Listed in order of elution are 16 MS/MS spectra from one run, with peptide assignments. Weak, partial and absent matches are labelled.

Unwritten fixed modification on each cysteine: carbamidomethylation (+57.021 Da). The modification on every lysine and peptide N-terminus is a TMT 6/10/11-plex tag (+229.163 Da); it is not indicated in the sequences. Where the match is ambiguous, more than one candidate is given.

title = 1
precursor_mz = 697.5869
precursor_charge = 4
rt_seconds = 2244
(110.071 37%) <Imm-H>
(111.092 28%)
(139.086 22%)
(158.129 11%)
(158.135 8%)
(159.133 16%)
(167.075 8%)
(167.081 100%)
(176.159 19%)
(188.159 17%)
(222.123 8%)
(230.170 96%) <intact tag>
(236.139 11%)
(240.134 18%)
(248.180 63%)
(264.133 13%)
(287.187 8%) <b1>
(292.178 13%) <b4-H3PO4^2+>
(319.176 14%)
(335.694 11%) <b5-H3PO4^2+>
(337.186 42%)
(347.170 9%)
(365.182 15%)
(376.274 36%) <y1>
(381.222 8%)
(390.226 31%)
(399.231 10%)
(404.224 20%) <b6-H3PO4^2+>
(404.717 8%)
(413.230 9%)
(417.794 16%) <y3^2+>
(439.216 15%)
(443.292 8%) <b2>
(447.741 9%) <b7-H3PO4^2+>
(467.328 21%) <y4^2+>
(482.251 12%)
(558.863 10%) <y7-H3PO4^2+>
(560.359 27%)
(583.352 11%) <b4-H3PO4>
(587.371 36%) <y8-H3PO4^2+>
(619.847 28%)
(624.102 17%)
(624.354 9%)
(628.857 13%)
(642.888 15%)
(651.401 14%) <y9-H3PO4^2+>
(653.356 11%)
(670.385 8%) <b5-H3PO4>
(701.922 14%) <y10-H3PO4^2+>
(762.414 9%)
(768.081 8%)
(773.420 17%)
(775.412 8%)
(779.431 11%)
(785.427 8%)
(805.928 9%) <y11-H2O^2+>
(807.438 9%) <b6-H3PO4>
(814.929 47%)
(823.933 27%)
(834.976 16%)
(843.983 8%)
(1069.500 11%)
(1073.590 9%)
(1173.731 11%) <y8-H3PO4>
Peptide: GRAS(ph)SHSS(ph)QTQGGGS(ph)VTKK
Probability correct: 0.65
Close rivals: GRAS(ph)SHSSQT(ph)QGGGS(ph)VTKK (0.15); GRAS(ph)SHS(ph)SQTQGGGS(ph)VTKK (0.10)
The site of the modification is ambiguous.

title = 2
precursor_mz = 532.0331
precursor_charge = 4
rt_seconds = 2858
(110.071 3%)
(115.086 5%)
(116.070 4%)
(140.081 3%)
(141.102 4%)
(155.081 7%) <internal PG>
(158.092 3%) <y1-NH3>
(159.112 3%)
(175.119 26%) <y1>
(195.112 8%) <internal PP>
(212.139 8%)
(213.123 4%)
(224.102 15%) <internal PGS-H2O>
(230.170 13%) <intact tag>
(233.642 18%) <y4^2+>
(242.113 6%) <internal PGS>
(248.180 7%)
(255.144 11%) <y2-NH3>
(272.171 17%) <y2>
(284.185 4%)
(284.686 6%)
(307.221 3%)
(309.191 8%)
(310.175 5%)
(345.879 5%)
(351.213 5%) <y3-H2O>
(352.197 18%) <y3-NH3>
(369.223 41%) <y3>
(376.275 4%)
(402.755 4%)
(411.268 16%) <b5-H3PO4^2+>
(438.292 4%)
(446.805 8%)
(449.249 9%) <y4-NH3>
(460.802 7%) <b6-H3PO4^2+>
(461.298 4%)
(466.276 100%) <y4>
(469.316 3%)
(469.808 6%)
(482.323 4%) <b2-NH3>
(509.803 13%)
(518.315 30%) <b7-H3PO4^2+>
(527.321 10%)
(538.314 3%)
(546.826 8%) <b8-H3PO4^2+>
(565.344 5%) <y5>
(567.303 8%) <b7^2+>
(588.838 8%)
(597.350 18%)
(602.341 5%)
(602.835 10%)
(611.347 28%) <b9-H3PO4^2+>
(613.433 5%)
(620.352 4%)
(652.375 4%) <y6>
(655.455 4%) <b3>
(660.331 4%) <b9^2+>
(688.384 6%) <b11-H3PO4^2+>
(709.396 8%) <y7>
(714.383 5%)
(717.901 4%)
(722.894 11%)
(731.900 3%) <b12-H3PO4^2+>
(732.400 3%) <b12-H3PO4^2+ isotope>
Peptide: LRRPS(ph)VN(deam)GEPGSVPPPR
Probability correct: 0.90

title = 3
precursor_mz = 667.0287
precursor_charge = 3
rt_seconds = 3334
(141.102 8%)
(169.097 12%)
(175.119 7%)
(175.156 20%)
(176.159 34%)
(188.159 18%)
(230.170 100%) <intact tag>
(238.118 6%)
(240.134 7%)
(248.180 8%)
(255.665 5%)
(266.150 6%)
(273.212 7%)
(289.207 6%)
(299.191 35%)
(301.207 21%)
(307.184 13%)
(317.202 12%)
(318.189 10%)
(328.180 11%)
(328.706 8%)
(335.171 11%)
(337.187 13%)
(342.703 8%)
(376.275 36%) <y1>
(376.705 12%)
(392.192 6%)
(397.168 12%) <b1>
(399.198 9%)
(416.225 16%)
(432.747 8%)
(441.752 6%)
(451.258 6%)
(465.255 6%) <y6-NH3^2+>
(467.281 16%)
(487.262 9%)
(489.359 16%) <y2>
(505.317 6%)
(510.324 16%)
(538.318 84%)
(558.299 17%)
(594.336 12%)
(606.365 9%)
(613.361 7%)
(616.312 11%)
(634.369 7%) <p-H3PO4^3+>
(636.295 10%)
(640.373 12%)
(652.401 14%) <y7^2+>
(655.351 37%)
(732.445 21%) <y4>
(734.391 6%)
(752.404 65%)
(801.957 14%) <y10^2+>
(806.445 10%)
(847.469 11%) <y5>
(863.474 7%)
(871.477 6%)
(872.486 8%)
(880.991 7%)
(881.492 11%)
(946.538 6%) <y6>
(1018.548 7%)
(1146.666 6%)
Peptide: S(ph)PSDKVDNELK
Probability correct: 0.90

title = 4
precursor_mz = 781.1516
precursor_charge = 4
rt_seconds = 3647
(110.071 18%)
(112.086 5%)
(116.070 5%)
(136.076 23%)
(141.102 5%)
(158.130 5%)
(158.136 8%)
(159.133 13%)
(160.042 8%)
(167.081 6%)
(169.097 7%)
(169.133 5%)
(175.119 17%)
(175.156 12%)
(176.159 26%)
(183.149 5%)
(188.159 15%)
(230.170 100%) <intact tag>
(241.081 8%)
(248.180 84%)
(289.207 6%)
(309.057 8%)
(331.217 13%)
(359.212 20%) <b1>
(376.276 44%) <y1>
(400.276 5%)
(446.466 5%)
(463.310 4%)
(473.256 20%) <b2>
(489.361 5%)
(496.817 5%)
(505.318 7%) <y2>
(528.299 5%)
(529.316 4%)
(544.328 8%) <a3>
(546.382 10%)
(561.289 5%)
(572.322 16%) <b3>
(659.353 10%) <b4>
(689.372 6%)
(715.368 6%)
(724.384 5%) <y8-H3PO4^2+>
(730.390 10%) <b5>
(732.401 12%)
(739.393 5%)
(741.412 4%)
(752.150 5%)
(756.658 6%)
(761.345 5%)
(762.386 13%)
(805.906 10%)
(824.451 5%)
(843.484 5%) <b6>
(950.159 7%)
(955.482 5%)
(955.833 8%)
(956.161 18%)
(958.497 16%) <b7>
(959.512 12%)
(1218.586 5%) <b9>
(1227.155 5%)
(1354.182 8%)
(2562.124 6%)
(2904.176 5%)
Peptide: ENVSALDMEKES(ph)EEKEEK as its M+1 isotope
Probability correct: 0.99

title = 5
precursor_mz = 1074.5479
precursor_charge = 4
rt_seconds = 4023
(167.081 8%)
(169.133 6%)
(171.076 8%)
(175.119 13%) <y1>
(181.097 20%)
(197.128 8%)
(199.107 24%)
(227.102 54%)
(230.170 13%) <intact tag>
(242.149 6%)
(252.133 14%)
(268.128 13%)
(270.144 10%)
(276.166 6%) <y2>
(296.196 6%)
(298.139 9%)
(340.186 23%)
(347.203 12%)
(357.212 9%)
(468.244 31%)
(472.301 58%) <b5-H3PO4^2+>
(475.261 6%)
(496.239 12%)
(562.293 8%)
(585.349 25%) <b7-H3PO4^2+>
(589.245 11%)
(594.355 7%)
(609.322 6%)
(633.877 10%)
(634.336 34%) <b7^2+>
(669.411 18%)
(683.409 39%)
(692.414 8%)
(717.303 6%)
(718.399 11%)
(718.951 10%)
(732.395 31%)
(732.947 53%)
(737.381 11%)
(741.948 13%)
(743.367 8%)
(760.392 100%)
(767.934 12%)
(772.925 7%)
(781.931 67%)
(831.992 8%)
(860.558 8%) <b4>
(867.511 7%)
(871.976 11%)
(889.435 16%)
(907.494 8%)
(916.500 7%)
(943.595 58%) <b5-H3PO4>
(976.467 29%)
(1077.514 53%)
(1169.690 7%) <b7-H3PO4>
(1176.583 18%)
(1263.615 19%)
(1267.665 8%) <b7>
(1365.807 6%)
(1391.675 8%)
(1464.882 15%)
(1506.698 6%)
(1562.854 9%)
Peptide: SSVKT(ph)PETVVPTAPELQASASTDQPVTSEPTSRTTR as its M+1 isotope
Probability correct: 0.50
Close rivals: SSVKT(ph)PETVVPTAPELQ(deam)ASASTDQPVTSEPTSRTTR (0.05); none of these (0.45)
Either deamidation, or the instrument picked a heavier isotope.

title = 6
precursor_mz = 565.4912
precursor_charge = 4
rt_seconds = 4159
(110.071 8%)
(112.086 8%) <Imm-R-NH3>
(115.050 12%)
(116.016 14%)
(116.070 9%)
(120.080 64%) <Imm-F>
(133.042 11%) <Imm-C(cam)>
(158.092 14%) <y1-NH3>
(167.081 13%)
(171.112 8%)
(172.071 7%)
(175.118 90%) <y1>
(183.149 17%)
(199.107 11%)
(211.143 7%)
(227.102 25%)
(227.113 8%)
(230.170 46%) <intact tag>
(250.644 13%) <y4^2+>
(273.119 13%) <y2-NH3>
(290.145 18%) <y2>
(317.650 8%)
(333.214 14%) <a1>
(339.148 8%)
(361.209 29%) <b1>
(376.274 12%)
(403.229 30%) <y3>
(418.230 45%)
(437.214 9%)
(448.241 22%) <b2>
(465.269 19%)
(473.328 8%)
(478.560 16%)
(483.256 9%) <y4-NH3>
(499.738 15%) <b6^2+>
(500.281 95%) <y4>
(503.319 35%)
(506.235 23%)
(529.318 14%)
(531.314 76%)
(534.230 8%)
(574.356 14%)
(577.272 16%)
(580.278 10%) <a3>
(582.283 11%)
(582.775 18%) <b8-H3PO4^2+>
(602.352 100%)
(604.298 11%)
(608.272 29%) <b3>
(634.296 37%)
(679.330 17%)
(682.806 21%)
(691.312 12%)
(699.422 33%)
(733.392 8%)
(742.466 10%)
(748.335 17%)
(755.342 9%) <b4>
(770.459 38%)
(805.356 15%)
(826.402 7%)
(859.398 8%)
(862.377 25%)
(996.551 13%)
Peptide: MSCFSRPS(ph)MS(ph)PTPLDR as its M+1 isotope
Probability correct: 0.40
Close rivals: MSCFSRPSMS(ph)PT(ph)PLDR as its M+1 isotope (0.25); MSCFSRPS(ph)MSPT(ph)PLDR as its M+1 isotope (0.20)
The site of the modification is ambiguous.

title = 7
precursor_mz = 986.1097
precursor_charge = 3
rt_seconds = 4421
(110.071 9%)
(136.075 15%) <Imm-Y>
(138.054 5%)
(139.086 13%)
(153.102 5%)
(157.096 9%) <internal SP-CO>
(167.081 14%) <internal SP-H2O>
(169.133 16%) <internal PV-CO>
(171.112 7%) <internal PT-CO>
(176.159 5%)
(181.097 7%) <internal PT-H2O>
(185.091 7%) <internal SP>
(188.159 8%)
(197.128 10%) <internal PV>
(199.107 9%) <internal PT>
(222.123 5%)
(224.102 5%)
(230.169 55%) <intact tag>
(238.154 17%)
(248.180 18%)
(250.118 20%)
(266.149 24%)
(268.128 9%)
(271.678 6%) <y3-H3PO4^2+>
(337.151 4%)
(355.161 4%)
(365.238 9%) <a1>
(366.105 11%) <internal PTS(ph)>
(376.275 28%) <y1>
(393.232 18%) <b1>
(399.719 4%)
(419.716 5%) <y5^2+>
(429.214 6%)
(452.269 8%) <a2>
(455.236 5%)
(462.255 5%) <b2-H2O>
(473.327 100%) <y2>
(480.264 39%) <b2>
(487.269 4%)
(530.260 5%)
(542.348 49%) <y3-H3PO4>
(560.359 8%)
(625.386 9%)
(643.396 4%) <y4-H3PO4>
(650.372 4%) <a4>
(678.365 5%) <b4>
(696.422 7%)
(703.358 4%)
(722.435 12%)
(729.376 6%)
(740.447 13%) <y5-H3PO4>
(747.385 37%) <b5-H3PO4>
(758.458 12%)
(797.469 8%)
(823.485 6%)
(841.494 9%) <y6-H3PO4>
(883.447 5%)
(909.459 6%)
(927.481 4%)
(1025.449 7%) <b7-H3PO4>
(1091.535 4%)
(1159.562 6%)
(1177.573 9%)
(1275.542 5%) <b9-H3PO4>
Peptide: YSPTS(ph)PT(ph)YSPTSPVYTPTS(ph)PK
Probability correct: 0.40
Close rivals: YSPTS(ph)PT(ph)YSPTSPVYT(ph)PTSPK (0.30); YSPTS(ph)PTYS(ph)PTSPVYTPT(ph)SPK (0.10); YSPTS(ph)PT(ph)YSPTS(ph)PVYTPTSPK (0.05); none of these (0.15)
The site of the modification is ambiguous.

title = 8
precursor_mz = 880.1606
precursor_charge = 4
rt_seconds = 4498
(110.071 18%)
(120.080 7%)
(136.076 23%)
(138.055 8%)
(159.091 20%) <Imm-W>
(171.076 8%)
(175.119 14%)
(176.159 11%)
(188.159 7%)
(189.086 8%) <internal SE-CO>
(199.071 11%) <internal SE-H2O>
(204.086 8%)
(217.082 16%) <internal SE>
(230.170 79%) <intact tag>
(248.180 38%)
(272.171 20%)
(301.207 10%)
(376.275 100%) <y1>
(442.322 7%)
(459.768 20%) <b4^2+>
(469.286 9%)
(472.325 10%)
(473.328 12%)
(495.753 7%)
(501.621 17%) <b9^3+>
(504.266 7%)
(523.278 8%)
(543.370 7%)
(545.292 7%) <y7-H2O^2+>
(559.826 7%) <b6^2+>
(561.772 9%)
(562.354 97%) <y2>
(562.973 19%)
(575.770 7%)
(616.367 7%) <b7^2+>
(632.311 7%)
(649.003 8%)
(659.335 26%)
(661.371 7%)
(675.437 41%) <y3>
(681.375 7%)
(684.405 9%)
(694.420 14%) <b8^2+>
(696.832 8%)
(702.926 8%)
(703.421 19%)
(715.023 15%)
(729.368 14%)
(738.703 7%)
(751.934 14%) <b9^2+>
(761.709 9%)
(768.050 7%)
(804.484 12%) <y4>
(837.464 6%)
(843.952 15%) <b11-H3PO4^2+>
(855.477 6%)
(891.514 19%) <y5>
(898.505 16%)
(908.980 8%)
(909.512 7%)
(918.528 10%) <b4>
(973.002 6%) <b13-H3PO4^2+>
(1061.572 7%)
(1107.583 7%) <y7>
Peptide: KSEDSLLRN(deam)S(ph)DEEES(ph)ASESELWK as its M+1 isotope
Probability correct: 0.90

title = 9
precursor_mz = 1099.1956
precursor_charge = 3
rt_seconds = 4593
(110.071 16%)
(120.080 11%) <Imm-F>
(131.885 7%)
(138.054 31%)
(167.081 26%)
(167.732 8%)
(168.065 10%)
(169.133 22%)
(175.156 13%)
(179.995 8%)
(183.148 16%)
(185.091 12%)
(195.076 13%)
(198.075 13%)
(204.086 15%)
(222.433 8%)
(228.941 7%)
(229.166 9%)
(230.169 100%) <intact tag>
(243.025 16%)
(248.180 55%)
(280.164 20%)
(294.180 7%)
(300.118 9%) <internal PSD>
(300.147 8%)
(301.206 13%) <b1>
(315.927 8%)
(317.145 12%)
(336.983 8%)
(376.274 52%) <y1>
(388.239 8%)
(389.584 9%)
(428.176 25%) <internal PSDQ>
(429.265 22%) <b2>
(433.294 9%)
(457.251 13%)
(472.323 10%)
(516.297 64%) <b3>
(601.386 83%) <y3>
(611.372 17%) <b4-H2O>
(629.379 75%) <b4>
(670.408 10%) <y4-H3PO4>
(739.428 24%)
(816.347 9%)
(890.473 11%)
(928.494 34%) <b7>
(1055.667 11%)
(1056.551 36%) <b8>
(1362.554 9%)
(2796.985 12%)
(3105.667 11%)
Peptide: AQSLPSDQPVGTFS(ph)PLTTSDTSS(ph)PQK as its M+1 isotope
Probability correct: 0.20
Close rivals: AQSLPSDQPVGTFSPLTTS(ph)DTSS(ph)PQK as its M+1 isotope (0.15); AQSLPSDQPVGTFSPLTTSDTS(ph)S(ph)PQK as its M+1 isotope (0.15); AQSLPSDQPVGTFSPLTTSDT(ph)SS(ph)PQK as its M+1 isotope (0.10); none of these (0.40)
The site of the modification is ambiguous.

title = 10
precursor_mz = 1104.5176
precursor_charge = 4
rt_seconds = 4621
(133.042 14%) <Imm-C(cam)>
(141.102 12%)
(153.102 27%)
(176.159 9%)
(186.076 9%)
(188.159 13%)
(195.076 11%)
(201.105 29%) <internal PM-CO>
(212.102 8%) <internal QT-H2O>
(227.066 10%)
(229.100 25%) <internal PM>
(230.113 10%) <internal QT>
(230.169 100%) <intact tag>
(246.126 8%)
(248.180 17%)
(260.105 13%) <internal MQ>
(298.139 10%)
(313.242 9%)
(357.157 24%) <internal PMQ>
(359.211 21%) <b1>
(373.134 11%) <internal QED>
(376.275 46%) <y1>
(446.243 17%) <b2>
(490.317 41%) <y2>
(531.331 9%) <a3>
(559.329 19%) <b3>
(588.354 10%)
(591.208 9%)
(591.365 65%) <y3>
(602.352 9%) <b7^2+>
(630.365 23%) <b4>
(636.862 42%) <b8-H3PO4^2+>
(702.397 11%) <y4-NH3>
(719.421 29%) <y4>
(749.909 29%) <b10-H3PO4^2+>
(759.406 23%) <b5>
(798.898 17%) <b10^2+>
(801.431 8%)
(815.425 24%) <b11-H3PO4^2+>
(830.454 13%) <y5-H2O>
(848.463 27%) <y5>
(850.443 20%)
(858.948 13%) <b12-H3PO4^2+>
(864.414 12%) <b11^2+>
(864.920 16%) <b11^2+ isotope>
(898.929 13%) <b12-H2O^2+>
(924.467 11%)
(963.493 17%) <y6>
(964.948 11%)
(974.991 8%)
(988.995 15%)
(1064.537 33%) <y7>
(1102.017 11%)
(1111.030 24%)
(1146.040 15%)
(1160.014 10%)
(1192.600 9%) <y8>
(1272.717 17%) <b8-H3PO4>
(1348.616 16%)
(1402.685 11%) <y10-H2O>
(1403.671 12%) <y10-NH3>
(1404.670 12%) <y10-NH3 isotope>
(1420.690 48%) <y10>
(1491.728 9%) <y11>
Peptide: ESIAESKS(ph)PEMSM(ox)QEDCISDIAPMQTDEQTNK as its M+2 isotope
Probability correct: 0.85
Close rivals: none of these (0.15)

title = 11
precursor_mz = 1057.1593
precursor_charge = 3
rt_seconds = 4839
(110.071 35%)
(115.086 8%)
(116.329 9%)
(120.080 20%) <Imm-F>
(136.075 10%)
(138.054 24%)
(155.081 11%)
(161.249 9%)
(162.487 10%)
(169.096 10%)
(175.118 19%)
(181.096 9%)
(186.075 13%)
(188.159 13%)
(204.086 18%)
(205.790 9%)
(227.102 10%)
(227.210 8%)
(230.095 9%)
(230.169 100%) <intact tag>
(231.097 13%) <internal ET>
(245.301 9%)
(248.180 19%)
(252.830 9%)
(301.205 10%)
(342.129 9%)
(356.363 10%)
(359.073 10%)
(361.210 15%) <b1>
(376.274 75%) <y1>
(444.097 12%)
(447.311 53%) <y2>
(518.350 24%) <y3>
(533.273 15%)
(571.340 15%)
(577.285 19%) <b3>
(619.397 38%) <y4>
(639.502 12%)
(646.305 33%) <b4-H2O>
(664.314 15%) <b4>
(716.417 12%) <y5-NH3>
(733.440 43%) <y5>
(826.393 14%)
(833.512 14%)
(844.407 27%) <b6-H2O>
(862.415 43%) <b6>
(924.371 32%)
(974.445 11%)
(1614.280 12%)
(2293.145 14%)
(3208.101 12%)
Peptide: MSESPTPCS(ph)GSSFEETEALVNTAAK as its M+1 isotope
Probability correct: 0.25
Close rivals: MSESPTPCSGS(ph)SFEETEALVNTAAK as its M+1 isotope (0.20); MSESPTPCSGSS(ph)FEETEALVNTAAK as its M+1 isotope (0.20); MSESPTPCSGSSFEET(ph)EALVNTAAK as its M+1 isotope (0.15); none of these (0.20)
The site of the modification is ambiguous.

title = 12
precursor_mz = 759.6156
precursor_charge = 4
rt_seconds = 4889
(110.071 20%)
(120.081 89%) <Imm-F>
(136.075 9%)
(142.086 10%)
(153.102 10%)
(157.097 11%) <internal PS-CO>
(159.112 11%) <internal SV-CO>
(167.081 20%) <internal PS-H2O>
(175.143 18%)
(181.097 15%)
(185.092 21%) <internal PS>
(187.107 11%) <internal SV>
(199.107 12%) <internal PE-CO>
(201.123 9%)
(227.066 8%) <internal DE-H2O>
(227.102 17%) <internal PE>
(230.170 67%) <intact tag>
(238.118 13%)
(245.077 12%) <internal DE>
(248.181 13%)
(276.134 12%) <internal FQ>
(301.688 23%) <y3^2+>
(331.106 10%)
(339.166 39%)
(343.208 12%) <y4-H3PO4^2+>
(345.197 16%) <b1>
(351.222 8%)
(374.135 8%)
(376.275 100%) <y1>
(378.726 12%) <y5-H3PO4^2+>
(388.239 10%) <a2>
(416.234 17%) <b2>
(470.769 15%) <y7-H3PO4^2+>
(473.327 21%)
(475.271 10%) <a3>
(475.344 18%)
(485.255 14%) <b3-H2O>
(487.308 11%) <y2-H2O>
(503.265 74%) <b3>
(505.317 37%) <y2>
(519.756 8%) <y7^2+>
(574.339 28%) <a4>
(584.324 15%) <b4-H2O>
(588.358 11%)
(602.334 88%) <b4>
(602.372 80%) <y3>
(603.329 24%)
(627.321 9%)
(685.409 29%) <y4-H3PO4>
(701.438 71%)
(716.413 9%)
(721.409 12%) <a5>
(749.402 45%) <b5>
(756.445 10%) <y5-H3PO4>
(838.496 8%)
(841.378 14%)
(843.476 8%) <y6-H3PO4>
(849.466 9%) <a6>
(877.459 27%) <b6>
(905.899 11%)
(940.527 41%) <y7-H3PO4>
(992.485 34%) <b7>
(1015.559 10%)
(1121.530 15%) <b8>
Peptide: DASVFQDESNM(ox)SVLDIPSAT(ph)PEK as its M+1 isotope
Probability correct: 0.99

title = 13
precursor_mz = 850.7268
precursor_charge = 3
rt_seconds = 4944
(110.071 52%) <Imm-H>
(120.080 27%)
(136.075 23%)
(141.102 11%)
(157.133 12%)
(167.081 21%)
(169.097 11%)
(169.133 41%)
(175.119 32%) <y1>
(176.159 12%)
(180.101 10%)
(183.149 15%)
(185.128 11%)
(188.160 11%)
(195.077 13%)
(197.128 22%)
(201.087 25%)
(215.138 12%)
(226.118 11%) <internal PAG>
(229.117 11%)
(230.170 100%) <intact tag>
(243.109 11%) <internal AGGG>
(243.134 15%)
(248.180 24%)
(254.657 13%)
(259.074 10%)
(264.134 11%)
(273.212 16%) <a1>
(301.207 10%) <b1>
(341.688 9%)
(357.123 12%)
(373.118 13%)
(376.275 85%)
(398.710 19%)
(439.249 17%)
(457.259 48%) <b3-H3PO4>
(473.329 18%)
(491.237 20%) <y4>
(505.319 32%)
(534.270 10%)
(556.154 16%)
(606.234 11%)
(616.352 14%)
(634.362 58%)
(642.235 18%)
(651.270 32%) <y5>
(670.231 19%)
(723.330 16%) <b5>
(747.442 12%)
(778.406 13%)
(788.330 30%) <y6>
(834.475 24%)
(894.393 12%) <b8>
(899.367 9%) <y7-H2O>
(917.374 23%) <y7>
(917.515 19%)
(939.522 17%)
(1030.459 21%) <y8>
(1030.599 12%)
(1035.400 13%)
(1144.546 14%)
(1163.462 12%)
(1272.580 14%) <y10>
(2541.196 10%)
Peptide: ASS(ph)PAGGGAEALELLEHCGVCR
Probability correct: 0.85
Close rivals: AS(ph)SPAGGGAEALELLEHCGVCR (0.15)
The site of the modification is ambiguous.

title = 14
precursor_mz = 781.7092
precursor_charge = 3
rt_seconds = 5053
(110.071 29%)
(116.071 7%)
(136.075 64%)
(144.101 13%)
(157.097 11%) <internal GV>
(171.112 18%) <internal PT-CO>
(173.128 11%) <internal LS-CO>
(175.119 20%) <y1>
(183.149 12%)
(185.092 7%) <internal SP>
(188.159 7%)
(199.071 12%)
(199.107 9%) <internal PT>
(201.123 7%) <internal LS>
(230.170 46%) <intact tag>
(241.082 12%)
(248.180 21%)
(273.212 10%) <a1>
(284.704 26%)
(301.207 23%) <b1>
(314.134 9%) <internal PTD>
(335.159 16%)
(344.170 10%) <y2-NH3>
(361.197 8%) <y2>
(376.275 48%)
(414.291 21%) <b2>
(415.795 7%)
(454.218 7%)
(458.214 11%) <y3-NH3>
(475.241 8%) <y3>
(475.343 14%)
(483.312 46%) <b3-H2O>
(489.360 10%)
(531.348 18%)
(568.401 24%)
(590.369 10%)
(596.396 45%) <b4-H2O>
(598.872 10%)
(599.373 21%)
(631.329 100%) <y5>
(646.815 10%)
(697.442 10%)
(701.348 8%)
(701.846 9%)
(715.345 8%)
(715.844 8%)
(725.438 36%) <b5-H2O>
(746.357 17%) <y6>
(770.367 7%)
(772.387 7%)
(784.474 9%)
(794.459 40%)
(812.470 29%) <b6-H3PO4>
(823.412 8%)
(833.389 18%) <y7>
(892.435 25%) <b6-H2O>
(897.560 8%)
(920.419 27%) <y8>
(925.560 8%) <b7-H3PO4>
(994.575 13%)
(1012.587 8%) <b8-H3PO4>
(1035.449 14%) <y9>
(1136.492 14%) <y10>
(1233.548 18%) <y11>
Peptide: ALSIES(ph)LSPTDSSN(deam)GVNWR
Probability correct: 0.90

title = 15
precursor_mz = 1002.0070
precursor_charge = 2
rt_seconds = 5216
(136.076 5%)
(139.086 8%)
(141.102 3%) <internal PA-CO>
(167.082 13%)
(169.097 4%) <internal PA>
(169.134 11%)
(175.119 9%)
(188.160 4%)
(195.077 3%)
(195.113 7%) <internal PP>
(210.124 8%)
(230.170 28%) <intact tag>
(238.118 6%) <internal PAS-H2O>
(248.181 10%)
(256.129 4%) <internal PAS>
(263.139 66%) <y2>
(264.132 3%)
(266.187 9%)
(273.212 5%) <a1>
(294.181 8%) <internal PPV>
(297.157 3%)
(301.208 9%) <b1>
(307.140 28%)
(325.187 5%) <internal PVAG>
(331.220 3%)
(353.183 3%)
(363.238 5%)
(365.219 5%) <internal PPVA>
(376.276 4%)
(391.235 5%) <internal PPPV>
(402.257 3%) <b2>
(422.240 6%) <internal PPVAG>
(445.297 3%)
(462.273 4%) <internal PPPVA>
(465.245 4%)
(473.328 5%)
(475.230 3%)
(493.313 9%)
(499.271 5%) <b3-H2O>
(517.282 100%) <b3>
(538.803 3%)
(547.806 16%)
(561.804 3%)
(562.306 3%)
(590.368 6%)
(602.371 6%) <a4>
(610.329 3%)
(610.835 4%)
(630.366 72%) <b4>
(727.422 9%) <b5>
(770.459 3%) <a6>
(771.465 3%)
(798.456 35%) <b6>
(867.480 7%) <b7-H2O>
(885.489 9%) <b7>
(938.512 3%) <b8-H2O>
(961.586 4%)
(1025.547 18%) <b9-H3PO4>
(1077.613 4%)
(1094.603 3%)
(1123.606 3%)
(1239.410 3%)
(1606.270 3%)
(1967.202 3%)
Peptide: ATDIPASAS(ph)PPPVAGVPF
Probability correct: 0.99

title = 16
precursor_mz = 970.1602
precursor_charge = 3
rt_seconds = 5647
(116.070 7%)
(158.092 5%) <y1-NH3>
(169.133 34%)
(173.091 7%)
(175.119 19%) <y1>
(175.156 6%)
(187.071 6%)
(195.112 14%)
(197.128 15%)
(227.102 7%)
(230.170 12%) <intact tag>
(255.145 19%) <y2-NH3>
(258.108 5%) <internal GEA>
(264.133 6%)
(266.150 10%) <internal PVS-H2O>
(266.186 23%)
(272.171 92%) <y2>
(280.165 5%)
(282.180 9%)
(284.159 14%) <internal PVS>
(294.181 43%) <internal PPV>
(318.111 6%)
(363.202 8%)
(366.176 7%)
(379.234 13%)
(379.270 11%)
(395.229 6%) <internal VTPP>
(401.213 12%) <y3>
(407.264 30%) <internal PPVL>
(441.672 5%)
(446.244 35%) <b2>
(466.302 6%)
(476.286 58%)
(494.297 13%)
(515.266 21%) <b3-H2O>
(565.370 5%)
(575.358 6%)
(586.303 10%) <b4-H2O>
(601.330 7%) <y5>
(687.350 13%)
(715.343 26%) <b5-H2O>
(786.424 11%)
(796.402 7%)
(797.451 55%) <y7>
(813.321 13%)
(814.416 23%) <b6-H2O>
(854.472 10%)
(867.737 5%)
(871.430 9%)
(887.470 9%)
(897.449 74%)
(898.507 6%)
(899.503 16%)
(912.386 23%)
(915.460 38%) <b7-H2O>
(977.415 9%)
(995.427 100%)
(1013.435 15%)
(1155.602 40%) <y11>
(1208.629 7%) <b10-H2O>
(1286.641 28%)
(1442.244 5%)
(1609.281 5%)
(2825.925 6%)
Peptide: TN(deam)SAEVTPPVLS(ph)VM(ox)GEATPVSIEPR as its M+1 isotope
Probability correct: 0.90

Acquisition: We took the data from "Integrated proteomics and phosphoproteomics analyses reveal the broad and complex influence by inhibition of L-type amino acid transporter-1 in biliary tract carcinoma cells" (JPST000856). The analysed material came from Homo sapiens. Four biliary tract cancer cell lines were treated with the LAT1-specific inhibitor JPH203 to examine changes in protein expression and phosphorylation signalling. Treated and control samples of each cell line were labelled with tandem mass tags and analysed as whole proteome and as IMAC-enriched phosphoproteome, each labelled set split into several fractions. Sample conditions: strain: KKU-213; material: biliary tract cancer cells; extract: IMAC phosphopeptide enrichment. The enzyme used for digestion was trypsin. The mass spectrometer used for acquisition was Q Exactive.